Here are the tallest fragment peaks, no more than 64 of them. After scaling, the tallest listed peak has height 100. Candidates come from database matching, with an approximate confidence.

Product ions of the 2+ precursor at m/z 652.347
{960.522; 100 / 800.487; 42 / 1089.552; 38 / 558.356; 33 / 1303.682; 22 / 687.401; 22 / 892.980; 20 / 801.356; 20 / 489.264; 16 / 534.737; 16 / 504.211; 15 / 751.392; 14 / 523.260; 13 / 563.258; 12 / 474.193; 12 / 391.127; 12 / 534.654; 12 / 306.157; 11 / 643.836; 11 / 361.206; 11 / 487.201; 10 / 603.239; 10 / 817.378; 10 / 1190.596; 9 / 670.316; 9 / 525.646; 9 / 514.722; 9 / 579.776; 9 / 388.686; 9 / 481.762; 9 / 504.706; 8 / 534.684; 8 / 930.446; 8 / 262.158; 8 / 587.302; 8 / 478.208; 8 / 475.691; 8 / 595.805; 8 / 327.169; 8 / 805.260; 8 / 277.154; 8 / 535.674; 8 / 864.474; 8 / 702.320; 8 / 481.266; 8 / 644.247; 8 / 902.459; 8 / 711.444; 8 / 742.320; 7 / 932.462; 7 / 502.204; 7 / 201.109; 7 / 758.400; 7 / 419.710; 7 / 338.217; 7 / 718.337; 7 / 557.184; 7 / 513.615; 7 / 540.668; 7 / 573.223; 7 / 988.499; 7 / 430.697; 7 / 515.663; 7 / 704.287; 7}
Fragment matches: y5 558.36, y6 687.40, y7 800.49, y8 960.52, y9 1089.55, y10 1190.60, y10^2+ 595.81, b4 504.21, b7 817.38, b8 930.45, y10-NH3^2+ 587.30, a8 902.46, parent-NH3^2+ 643.84, parent 1303.68, TEC[Carbamidomethyl] internal 391.13
Hits:
* LTEC[Carbamidomethyl]LEAILNK (99%)
Molecular formula: C56H98N14O19S | Calculated monoisotopic mass: 1302.6853 Da | Intensity explained: 43% | Cleavages seen: 8 of 10 | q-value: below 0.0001 | Species: Bos taurus

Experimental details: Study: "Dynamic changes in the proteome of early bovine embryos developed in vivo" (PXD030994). Sample origin: Bos taurus. The study follows proteome changes across preimplantation development of bovine embryos produced in vivo in superovulated, inseminated donor cows. Pools of embryos at successive stages (8-12 cell, morula, compact morula, blastocyst in these runs) were compared by label-free spectral counting, with pairwise comparisons between consecutive stages. The protein sample was treated with trypsin for digestion. Acquisition instrument: timsTOF Pro.